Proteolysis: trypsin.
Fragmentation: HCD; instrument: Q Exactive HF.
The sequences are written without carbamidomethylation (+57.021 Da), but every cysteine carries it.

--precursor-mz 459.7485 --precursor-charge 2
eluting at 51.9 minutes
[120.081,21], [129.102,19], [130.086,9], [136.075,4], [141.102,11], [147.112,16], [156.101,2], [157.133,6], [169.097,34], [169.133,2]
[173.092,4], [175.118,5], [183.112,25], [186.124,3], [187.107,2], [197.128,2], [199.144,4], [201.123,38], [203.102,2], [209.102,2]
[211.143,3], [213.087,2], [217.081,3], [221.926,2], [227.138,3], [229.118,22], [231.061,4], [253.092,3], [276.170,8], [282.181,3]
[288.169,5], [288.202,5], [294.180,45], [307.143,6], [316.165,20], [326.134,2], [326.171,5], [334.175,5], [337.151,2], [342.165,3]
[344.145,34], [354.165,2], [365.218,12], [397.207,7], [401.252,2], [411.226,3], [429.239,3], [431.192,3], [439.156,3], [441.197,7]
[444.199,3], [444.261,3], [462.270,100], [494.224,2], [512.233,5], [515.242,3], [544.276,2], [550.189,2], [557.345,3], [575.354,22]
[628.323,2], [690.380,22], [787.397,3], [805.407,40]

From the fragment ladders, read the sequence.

The precursor ion (m/z 459.7485, charge 2+) has a neutral mass of 917.482 Da.

Series: y; read from: C-terminus; start: water plus a proton (19.018):
y1 147.112: +128.094 = K
y2 294.180: +147.068 = F
y3 365.218: +71.038 = A
y4 462.270: +97.052 = P
y5 575.354: +113.084 = L/I
y6 690.380: +115.026 = D
y7 805.407: +115.027 = D
Last y -> MH+ (whole peptide): 113.08 = L/I

b ions, from the N-terminus, starting at a proton (1.007):
b2 229.118: +228.111 = a gap that could be D + L/I, or E + V, or M + P
b3 344.145: +115.027 = D

Peptide match LDDLPAFK; calc. mass 917.486 Da. The masses do not tell L from I, so that choice is not read from the ladders.

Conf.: 99%
Peaks accounted for: 462.270 = y4; 294.180 = y2; 805.407 = y7; 201.123 = a2; 169.097 = internal PA; 344.145 = b3; 690.380 = y6; 575.354 = y5; 229.118 = b2; 120.081 = imm(F); 316.165 = internal PAF; 129.102 = y1-H2O; 147.112 = y1; 365.218 = y3; 141.102 = internal PA-CO; 130.086 = y1-NH3; 276.170 = y2-H2O; 397.207 = internal DLPA; 441.197 = internal DDLP; 326.171 = internal DLP; 231.061 = internal DD; 444.261 = y4-H2O; 282.181 = internal LPA; 787.397 = y7-H2O; 211.143 = internal LP; 326.134 = b3-H2O